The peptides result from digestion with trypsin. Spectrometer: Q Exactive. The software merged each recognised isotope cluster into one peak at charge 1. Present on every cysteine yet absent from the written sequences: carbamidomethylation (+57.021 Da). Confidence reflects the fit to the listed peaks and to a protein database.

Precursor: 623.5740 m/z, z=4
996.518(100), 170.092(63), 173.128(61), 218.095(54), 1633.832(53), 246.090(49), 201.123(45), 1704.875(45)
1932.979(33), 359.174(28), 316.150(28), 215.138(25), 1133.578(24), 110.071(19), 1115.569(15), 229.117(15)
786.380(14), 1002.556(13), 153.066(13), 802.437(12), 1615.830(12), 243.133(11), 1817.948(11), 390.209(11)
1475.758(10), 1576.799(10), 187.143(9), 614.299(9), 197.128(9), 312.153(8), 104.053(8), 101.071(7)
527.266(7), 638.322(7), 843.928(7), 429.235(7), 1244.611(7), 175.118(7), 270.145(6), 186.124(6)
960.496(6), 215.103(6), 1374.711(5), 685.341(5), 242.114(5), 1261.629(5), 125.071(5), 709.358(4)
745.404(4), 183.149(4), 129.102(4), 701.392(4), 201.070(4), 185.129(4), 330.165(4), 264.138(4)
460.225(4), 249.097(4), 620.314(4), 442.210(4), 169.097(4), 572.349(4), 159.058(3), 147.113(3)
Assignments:
  175.118 y1 +R
  390.209 y4 +GAS
  527.266 y5 +H
  264.138 y5²⁺
  614.299 y6 +S
  685.341 y7 +A
  229.117 y7³⁺
  786.380 y8 +T
  996.518 y10 +PI
  1133.578 y11 +H
  1261.629 y12 +Q
  1374.711 y13 +L
  1475.758 y14 +T
  1576.799 y15 +T
  1633.832 y16 +G
  1704.875 y17 +A
  1817.948 y18 +L
  1932.979 y19 +D
  246.090 b2 +NM
  359.174 b3 +I
  460.225 b4 +T
  1115.569 b22²⁺
  1244.611 y12-NH3
  1615.830 y16-H2O
  843.928 y17-H2O²⁺
  442.210 b4-H2O
  218.095 a2
  173.128 int. TV-CO
  185.129 int. LA
  187.143 int. IT-CO
  197.128 int. IT-H2O
  201.123 int. TV
  215.103 int. VD
  215.138 int. IT
  316.150 int. TVD
  429.235 int. ITVD
  101.071 immonium Q
  104.053 immonium M
  110.071 immonium H
Proposed peptide: NMITVDLAGTTLQHPITASHGASR
Certainty: high
Calculated mass: 2490.2649 Da; Precursor error: +0.8 ppm; Bonds covered: 20 of 23